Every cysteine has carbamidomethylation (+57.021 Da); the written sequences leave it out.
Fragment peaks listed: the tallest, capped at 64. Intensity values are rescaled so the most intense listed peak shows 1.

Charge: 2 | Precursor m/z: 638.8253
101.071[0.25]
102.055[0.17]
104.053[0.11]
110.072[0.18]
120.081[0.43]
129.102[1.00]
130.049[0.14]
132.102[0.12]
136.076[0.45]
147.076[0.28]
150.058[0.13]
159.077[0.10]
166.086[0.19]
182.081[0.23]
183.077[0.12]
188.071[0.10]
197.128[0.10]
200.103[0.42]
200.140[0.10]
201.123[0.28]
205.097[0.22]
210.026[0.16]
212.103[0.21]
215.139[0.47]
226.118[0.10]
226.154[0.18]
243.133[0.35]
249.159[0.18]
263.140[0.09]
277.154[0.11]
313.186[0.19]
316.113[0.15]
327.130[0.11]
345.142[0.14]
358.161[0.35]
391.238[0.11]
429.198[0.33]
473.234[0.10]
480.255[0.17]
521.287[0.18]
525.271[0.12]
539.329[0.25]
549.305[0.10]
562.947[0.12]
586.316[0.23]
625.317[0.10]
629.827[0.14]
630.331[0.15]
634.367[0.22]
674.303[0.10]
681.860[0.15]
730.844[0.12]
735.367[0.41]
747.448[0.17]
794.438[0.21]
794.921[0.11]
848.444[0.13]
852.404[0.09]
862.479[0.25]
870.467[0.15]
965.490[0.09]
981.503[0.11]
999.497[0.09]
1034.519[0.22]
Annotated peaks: 150.06 = y1 | 263.14 = y2 | 391.24 = y3 | 549.31 = y5 | 735.37 = y7 | 848.44 = y8 | 1034.52 = y10 | 243.13 = b2 | 358.16 = b3 | 429.20 = b4 | 215.14 = a2 | 629.83 = p-H2O²⁺ | 316.11 = internal EDA | 345.14 = internal GESA | 102.06 = E immonium | 104.05 = M immonium | 630.33 = p-H2O²⁺+i
Putative peptide: IEDAIGESAKLM - 99%
Modifications: none
Formula: C54H93N13O20S
Monoisotopic mass: 1275.6381 Da
Error: -1.6 ppm
Matched intensity: 28%
Source protein: Vesicular glutamate transporter 1 (SLC17A7, Q9P2U7)
Protein positions: 274-285
Species: Homo sapiens
Measured neutral mass: 1275.636 Da

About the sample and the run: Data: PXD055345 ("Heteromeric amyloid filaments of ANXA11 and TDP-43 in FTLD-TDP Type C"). Sample organism: Homo sapiens. Recorded for this sample: material: prefrontal cortex, sarkosyl-insoluble filament extract; clinical group: FTLD-TDP type C; extract: sarkosyl-insoluble, chymotrypsin digest; fraction: 2. Proteins were proteolysed with chymotrypsin. The instrument in this experiment was Q Exactive Plus; ions were fragmented by HCD.